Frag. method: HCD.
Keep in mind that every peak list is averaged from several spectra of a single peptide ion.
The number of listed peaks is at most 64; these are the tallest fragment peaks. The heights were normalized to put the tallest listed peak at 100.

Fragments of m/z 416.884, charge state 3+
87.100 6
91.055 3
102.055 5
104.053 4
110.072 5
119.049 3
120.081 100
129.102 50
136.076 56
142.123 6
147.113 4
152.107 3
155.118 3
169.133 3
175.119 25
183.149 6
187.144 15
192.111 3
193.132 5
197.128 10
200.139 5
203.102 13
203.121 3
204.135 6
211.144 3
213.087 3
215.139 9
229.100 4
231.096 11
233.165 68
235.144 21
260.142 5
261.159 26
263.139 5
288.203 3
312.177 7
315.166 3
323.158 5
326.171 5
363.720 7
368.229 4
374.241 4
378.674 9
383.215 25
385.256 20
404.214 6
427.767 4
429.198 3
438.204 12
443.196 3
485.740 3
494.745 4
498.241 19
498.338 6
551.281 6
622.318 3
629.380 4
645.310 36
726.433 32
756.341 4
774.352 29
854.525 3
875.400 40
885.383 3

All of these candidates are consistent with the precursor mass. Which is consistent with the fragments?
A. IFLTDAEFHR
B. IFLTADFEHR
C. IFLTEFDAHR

IFLTEFDAHR, choice C. Per candidate, the matched b and y ions number 8 for A, 8 for B and 13 for C.

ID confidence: 99%
Annotated peaks:
ion	m/z
immonium E	102.055
immonium H	110.072
immonium F	120.081
y(1)	175.119
internal-LT-28	187.144
y(3)^2	192.111
internal-LT-18	197.128
internal-TE-28	203.102
internal-TE-18	213.087
internal-LT	215.139
internal-TE	231.096
a(2)	233.165
b(2)	261.159
y(2)	312.177
y(5)^2	323.158
b(3)	374.241
y(6)-18^2	378.674
y(3)	383.215
y(7)-18^2	429.198
y(7)^2	438.204
y(8)-18^2	485.740
y(8)^2	494.745
y(4)	498.241
y(5)	645.310
y(6)-18	756.341
y(6)	774.352
y(7)	875.400